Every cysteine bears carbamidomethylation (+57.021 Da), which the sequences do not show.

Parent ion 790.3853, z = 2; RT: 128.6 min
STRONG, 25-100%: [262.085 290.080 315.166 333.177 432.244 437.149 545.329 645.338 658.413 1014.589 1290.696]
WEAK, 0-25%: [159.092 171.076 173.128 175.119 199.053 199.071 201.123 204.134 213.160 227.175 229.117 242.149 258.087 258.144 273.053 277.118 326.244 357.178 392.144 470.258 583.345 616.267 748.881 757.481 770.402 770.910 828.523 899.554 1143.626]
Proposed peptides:
- CEFEDAAVLLVEGK 99%
Mods: only the fixed ones | Monoisotopic mass: 1578.7600 Da | Mass error: -2.5 ppm | Share of listed intensity explained: 76% | Measured neutral mass: 1578.756 Da
Annotation: 201.123 -> VE-CO internal | 204.134 -> y2 | 213.160 -> VL internal | 227.175 -> LL internal | 229.117 -> VE internal | 242.149 -> AAV internal | 262.085 -> a2 | 277.118 -> EF internal | 290.080 -> b2 | 315.166 -> y3-H2O | 326.244 -> VLL internal | 333.177 -> y3 | 357.178 -> DAAV internal | 392.144 -> FED internal | 432.244 -> y4 | 437.149 -> b3 | 545.329 -> y5 | 658.413 -> y6 | 757.481 -> y7 | 828.523 -> y8 | 899.554 -> y9 | 1014.589 -> y10 | 1143.626 -> y11 | 1290.696 -> y12

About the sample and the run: Proteins were digested with trypsin. The instrument was Q Exactive.